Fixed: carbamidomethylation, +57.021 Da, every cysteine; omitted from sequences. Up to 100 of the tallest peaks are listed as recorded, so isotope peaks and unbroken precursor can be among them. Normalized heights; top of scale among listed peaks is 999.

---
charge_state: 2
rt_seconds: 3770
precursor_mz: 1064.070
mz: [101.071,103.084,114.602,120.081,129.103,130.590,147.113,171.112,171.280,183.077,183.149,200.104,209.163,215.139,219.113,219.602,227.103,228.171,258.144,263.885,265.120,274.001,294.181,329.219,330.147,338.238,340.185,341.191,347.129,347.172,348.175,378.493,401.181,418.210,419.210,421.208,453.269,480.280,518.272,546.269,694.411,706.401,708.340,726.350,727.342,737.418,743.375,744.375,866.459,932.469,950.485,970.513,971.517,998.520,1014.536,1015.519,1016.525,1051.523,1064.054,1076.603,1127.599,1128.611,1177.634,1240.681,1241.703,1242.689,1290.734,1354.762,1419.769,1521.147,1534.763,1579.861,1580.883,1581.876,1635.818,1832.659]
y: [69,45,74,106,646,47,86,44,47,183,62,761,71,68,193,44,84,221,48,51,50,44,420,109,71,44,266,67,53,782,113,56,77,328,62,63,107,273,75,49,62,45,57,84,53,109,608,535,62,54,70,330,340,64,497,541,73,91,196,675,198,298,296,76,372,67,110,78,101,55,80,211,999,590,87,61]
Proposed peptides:
1) VKTYTDELTPIESAVSVFK (99%)
Mods: none
Calculated monoisotopic mass: 2126.1147 Da
Bonds covered: 13 of 18
Species: Homo sapiens
Precursor neutral mass: 2126.125 Da
Peak labels:
m/z 120.081: F immonium
m/z 129.103: y1-H2O
m/z 147.113: y1
m/z 228.171: b2
m/z 258.144: internal SAV
m/z 294.181: y2
m/z 329.219: b3
m/z 340.185: internal PIE
m/z 341.191: internal PIE isotope
m/z 480.280: y4
m/z 737.418: y7
m/z 866.459: y8
m/z 932.469: b8-H2O
m/z 950.485: b8
m/z 1014.536: y18++
m/z 1051.523: b9
m/z 1076.603: y10
m/z 1177.634: y11
m/z 1290.734: y12
m/z 1419.769: y13
m/z 1635.818: y15

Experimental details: The biological source of the sample is Homo sapiens. Recorded for this sample: run type: fraction series; material: kidney cortex biopsy, pooled; fraction: gel slice 19. Enzyme used for proteolysis: trypsin. MS used: Q Exactive HF.